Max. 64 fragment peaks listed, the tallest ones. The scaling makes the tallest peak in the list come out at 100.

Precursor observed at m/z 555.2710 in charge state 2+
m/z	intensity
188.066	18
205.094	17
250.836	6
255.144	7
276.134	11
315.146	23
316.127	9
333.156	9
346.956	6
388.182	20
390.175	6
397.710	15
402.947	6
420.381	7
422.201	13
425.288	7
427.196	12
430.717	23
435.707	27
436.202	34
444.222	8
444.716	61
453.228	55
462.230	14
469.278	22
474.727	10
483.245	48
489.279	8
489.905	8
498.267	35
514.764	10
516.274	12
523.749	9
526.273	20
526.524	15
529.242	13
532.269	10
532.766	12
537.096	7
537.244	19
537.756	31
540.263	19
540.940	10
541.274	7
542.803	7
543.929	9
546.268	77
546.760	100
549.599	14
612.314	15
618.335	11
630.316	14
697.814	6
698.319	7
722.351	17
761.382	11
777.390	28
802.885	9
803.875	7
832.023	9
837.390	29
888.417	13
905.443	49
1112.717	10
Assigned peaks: 205.094 -> y1 | 333.156 -> y2 | 722.351 -> y5 | 837.390 -> y6 | 483.245 -> y7++ | 388.182 -> b4 | 516.274 -> b5 | 630.316 -> b6 | 777.390 -> b7 | 905.443 -> b8 | 453.228 -> b8++ | 315.146 -> y2-H2O | 316.127 -> y2-NH3 | 474.727 -> y7-NH3++ | 255.144 -> b3-H2O | 498.267 -> b5-H2O | 612.314 -> b6-H2O | 888.417 -> b8-NH3 | 444.222 -> b8-H2O++ | 444.716 -> b8-NH3++ | 546.268 -> parent-H2O++ | 546.760 -> parent-NH3++ | 276.134 -> internal FQ | 390.175 -> internal NFQ
Candidate: GSKDKNFQW
Est. probability: 0.99
Could also be: none found
PTMs: none
Precursor mass error: -2.4 ppm
Matched intensity: 57%
Bond coverage: 7 of 8
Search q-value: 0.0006
Protein's organism: Homo sapiens
Observed mass: 1108.527 Da

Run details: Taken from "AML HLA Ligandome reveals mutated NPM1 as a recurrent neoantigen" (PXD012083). The sample under study is from Homo sapiens. Cell lysis, HLA class I capture with W6/32 or HLA-DR capture with L243 on Protein A Sepharose, acetic acid elution, MWCO filtration, C18 StageTip desalting; nanoLC-MS/MS on in-house C18 columns, Orbitrap Elite (patients) or Fusion Lumos (cell lines). Experimental condition: material: peripheral blood mononuclear cells; clinical group: acute myeloid leukemia; extract: HLA-bound peptides (immunoprecipitation). Digestion enzyme: none used. Fragmentation | CID.